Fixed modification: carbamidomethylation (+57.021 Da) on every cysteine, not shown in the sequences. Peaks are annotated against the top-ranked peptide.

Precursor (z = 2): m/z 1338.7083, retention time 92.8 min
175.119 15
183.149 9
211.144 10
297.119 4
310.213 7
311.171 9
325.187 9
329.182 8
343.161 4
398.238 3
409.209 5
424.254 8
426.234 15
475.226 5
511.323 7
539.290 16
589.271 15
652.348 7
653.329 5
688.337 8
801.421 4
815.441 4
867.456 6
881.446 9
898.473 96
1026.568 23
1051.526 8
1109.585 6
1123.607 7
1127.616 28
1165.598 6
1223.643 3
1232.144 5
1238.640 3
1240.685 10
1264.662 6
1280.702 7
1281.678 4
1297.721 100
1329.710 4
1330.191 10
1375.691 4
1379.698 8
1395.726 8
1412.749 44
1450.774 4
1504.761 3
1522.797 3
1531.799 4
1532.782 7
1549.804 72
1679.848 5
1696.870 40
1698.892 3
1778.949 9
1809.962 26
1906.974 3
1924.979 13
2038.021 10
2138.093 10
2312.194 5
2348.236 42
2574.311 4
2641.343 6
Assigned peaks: y12 (1297.721), y8 (898.473), b14 (1549.804), y13 (1412.749), y21 (2348.236), y15 (1696.870), b10 (1127.616), y16 (1809.962), y9 (1026.568), y1 (175.119), b4 (426.234), y5 (589.271), y17 (1924.979), prec-NH3++ (1330.191), y19 (2138.093), internal-PI (211.144), y8-NH3 (881.446), internal-NPI (325.187), internal-PI-CO (183.149), b16 (1778.949), b3-H2O (311.171), internal-NPIV (424.254), b12 (1379.698), y13-NH3 (1395.726), b3 (329.182), y6 (688.337), y12-NH3 (1280.702), b14-NH3 (1532.782), internal-PIV (310.213), b11 (1264.662), b8 (867.456), y4 (475.226), y15-NH3 (1679.848), b4-NH3 (409.209), prec-H2O++ (1329.710), internal-NDL (343.161), b14-H2O (1531.799), y7 (801.421), y17-H2O (1906.974), a4 (398.238)
Ranking:
  ITNPIVNDLFHDGLTKPLVNNADR [almost certain]
Modifications: none
Elemental formula: C118H190N34O37
Calculated monoisotopic mass: 2675.4031 Da
Precursor error: -0.4 ppm
Bonds covered: 17 of 23
Protein match: Amine oxidase domain-containing protein (g.27989, A0A1B6H337)

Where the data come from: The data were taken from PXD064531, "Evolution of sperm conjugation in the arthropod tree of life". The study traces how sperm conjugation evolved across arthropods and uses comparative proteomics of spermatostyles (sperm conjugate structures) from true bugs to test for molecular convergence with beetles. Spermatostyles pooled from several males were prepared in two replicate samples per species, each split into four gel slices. Sample conditions: organism: Cuerna striata; material: spermatostyles (pooled from several males); extract: SDS-PAGE gel slice, in-gel tryptic digest; fraction: gel slice 2. Protease: trypsin. MS/MS acquired on Orbitrap Fusion Lumos.